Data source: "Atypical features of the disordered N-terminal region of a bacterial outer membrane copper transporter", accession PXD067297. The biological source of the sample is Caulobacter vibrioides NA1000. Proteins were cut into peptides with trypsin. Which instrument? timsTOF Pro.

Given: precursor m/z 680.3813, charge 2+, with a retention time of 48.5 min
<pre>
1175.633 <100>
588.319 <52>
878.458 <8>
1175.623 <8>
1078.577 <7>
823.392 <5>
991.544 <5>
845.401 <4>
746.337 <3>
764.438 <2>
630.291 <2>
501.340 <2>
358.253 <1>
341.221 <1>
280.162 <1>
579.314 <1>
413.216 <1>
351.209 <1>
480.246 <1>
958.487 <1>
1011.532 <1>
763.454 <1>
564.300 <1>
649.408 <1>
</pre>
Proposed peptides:
  LAPSLDDFAVLAK, 90%
Formula: C63H102N14O19
Monoisotopic mass: 1358.7446 Da
Precursor mass error: +2.6 ppm
Matched intensity: 82%
Stretches of unproven order: L1-A2, D6-F8, A9-K13
Peak annotations: 501.340 [y(5)]; 878.458 [y(8)]; 991.544 [y(9)]; 1078.577 [y(10)]; 1175.633 [y(11)]; 588.319 [y(11)(2+)]; 579.314 [b(6)-H2O]